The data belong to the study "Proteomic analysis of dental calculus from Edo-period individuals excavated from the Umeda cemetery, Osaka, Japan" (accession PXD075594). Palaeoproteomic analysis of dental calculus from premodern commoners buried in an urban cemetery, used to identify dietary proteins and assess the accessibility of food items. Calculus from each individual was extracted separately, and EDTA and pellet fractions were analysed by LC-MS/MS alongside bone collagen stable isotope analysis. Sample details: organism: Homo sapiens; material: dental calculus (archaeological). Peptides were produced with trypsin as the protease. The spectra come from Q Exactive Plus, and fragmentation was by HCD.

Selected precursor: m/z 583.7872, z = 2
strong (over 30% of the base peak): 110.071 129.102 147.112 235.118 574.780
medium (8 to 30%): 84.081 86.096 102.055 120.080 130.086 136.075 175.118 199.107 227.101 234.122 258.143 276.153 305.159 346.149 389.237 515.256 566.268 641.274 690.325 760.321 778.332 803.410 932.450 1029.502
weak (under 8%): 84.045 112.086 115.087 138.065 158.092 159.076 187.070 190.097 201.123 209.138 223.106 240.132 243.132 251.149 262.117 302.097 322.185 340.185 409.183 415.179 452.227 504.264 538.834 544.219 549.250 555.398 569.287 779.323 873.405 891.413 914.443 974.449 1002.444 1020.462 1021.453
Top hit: HPEIGEDLEK (99%)
Modifications: none | Formula: C50H79N13O19 | Monoisotopic mass: 1165.5615 Da | Precursor error: -1.4 ppm | Matched intensity: 79% | Bond coverage: 8 of 9 | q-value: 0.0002 | Observed mass: 1165.560 Da | Order not shown by the fragments: G5-E6
Peak identities:
| m/z | ion |
|---|---|
| 84.045 | E-H2O immonium |
| 84.081 | K-NH3 immonium |
| 86.096 | L/I immonium |
| 102.055 | E immonium |
| 110.071 | H immonium |
| 129.102 | y1-H2O |
| 130.086 | y1-NH3 |
| 147.112 | y1 |
| 159.076 | GE-CO internal |
| 187.070 | GE internal |
| 199.107 | PE-CO internal |
| 227.101 | PE internal |
| 235.118 | b2 |
| 243.132 | EI internal |
| 258.143 | y2-H2O |
| 276.153 | y2 |
| 302.097 | GED internal |
| 340.185 | PEI internal |
| 346.149 | b3-H2O |
| 389.237 | y3 |
| 415.179 | IGED internal |
| 504.264 | y4 |
| 515.256 | y9²⁺ |
| 574.780 | parent-H2O²⁺ |
| 641.274 | PEIGED internal |
| 690.325 | y6 |
| 760.321 | b7-H2O |
| 778.332 | b7 |
| 803.410 | y7 |
| 873.405 | b8-H2O |
| 891.413 | b8 |
| 914.443 | y8-H2O |
| 932.450 | y8 |
| 1002.444 | b9-H2O |
| 1020.462 | b9 |
| 1029.502 | y9 |